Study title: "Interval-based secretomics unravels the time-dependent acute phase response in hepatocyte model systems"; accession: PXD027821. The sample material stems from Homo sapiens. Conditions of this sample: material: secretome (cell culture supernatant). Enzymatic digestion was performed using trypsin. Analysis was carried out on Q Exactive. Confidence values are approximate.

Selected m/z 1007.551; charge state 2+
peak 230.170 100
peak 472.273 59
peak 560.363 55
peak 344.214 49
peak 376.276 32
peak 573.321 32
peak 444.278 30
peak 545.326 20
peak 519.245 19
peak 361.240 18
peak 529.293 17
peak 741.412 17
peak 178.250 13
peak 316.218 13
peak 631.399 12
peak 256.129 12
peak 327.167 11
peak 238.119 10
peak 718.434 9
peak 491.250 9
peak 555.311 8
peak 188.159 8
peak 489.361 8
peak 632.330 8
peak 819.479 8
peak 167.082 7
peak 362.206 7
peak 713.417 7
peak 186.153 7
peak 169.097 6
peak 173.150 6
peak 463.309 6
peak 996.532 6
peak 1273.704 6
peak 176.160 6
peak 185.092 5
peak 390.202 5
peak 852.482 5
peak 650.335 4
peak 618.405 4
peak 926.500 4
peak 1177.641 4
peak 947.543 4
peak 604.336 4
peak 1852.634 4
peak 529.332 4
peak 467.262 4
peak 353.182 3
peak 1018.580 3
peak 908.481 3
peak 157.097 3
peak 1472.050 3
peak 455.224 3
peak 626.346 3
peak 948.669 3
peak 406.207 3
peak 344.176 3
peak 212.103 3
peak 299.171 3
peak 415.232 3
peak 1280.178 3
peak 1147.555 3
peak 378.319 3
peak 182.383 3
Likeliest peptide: (tmt)-NQTPAPSAAQTSAPSK(tmt)
Assignment confidence: 0.99
PTMs: a TMT 6/10/11-plex tag on the N-terminus and a TMT 6/10/11-plex tag on K16
Calculated mass: 2013.0897 Da
Intensity explained: 73%
Bonds covered: 12 of 15
Species: Homo sapiens
Precursor neutral mass: 2013.087 Da
Order not shown by the fragments: P4-A5, P6-A8
Assigned peaks:
cleaved tag	230.170
b2	472.273
y3	560.363
b1	344.214
y1	376.276
b3	573.321
a2	444.278
a3	545.326
b5	741.412
a1	316.218
y4	631.399
int APS	256.129
int QTP	327.167
int APS-H2O	238.119
y5	718.434
b3-H2O	555.311
y6	819.479
int PS-H2O	167.082
a5	713.417
int PA	169.097
y2	463.309
b8	996.532
y11	1273.704
int PS	185.092
y7	947.543
int PAPS	353.182
y8	1018.580
b7-NH3	908.481
int PS-CO	157.097
int PSAAQ	455.224